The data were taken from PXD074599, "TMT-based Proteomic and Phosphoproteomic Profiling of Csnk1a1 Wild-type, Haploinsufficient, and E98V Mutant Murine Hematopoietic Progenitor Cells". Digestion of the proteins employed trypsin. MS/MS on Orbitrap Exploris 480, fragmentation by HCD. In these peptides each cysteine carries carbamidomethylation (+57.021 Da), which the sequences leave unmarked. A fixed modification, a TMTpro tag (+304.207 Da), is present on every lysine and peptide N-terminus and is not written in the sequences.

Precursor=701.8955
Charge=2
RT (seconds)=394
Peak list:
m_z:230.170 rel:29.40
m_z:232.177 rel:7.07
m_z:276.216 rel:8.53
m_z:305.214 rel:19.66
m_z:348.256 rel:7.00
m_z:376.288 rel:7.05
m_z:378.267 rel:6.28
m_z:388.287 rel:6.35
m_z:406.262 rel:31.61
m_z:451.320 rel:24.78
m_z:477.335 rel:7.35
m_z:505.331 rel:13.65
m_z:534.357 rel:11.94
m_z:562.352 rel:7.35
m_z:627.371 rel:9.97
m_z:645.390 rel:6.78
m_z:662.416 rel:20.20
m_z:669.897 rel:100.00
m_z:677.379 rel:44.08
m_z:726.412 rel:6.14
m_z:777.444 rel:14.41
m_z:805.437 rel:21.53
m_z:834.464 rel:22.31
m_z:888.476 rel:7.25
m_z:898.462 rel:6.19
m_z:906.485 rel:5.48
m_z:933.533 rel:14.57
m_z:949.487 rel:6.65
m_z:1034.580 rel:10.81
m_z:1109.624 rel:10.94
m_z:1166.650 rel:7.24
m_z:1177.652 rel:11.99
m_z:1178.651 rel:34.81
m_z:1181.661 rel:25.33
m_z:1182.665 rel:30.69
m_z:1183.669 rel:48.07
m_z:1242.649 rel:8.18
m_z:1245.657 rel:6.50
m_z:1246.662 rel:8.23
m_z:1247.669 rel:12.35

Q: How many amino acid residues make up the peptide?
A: It has 7 residues.

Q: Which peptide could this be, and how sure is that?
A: TVGDQM(ox)K
Estimated confidence: 99%
Other possibilities: nothing close

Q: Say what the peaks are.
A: 451.320 is y1, 726.412 is y3, 898.462 is y5, 406.262 is b1, 505.331 is b2, 562.352 is b3, 677.379 is b4, 805.437 is b5, 662.416 is y3-CH4SO, 834.464 is y5-CH4SO, 933.533 is y6-CH4SO, 888.476 is b6-CH4SO, 378.267 is a1, 477.335 is a2, 534.357 is a3, 777.444 is a5, 669.897 is prec-CH4SO++, 305.214 is tag ion